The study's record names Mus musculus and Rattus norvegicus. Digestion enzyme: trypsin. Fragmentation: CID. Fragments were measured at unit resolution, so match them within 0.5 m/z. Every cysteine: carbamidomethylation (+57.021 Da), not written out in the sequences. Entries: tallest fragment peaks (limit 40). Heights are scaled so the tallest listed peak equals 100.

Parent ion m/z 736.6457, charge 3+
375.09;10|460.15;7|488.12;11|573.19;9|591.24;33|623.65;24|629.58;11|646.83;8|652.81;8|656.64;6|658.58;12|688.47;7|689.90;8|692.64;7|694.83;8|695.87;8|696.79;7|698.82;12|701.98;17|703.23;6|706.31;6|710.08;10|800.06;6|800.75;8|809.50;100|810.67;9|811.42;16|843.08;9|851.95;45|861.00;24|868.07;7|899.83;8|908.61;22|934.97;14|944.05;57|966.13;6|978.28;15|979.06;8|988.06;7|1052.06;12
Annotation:
- 591.24: y6
- 861.00: y16++
- 375.09: b3 +MQD
- 488.12: b4 +I
- 843.08: b7 +PEE
- 658.58: b11++
- 809.50: b14++ +DGE
- 944.05: b17++ +PTA
- 1052.06: b19++ +SE
- 573.19: y6-H2O
- 623.65: y12-H2O++
- 851.95: y16-H2O++
- 934.97: b17-H2O++
- 978.28: b18-H2O++
- 460.15: a4
- 908.61: b16++ or y17-H2O++
Sequences that fit:
#1 MQDIPEETESRDGEPTASES | 0.90
Mods: none | Molecular formula: C87H138N24O41S | Precursor error: -0.9 ppm | Intensity explained: 66% | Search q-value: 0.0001 | Measured neutral mass: 2206.915 Da